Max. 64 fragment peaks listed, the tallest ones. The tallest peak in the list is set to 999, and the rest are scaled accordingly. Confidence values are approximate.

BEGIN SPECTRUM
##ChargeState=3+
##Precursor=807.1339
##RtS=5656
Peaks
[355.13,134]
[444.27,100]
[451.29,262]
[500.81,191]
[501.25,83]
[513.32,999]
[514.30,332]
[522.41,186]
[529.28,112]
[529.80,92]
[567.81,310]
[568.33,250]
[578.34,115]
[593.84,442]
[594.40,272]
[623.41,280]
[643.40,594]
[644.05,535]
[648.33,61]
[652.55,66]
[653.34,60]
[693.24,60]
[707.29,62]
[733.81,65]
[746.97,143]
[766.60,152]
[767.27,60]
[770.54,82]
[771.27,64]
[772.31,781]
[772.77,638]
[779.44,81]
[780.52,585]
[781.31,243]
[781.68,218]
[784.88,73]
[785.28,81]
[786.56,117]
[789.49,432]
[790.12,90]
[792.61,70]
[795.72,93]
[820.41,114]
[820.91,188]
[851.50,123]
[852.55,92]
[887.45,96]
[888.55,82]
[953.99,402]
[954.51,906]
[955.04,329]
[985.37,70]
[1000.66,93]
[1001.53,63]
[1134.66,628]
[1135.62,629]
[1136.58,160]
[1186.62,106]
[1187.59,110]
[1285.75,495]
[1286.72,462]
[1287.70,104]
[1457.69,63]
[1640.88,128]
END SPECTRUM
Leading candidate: [+304.2071]-LVVGDVLGEVPDAAPAVPLQR (probable)
Mods: a TMTpro tag on the N-terminus | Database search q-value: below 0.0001 | Organism: Streptomyces formicae
Peaks accounted for:
b6++ 444.27
b7++ 500.81
y4 513.32
y4 isotope 514.30
y11++ 567.81
y5-H2O 594.40
b10++ 643.40
y15++ 767.27
b5-H2O 770.54
y7 780.52
b13++ 785.28
b14++ 820.91
y8 851.50
b6 887.45
b17++ 954.51
b7 1000.66
y11 1134.66
b9 1186.62
b10 1285.75
b10 isotope 1286.72

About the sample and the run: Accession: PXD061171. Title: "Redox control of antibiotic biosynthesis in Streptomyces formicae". Species sampled: Streptomyces formicae. The digest was prepared with trypsin. MS2 spectra: CID, acquired on Orbitrap Eclipse. Low-resolution MS/MS; allow 0.5 m/z on fragment masses.